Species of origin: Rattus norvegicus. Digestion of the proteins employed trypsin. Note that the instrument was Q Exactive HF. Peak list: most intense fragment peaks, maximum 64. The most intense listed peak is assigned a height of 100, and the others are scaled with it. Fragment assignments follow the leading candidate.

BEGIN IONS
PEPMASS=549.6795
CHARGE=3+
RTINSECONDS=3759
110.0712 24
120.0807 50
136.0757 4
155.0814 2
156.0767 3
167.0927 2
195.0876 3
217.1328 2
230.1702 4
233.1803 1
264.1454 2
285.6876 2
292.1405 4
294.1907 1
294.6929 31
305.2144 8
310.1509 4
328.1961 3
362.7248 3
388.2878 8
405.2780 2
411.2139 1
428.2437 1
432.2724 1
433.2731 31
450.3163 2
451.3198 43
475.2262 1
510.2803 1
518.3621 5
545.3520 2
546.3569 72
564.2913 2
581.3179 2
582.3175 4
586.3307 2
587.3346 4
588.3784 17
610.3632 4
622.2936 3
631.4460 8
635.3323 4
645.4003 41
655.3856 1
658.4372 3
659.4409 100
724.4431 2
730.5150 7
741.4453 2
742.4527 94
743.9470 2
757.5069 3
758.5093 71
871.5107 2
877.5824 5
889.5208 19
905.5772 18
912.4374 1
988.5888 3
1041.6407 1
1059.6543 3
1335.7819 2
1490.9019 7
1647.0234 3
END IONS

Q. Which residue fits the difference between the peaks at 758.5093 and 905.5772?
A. The residue mass of phenylalanine (F) is 147.0684, which matches the gap of 147.0679.

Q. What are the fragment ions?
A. 451.3198 is y1 | 588.3784 is y2 | 294.6929 is y2(2+) | 645.4003 is y3 | 742.4527 is y4 | 889.5208 is y5 | 988.5888 is y6 | 433.2731 is b1 | 546.3569 is b2 | 659.4409 is b3 | 758.5093 is b4 | 905.5772 is b5 | 1059.6543 is b7 | 724.4431 is y4-H2O | 1041.6407 is b7-H2O | 405.2780 is a1 | 518.3621 is a2 | 631.4460 is a3 | 730.5150 is a4 | 877.5824 is a5 | 1647.0234 is p | 155.0814 is internal PG | 167.0927 is internal GH-CO | 195.0876 is internal GH | 292.1405 is internal PGH | 110.0712 is imm. H | 120.0807 is imm. F | 305.2144 is intact tag

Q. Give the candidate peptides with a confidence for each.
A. {"(+304.21)-QLLVFPGHK(+304.21)": 0.99}

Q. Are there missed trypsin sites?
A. There are none.

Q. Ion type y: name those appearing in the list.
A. y1, y2, y3, y4, y5 and y6.

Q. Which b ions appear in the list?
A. b1, b2, b3, b4, b5 and b7.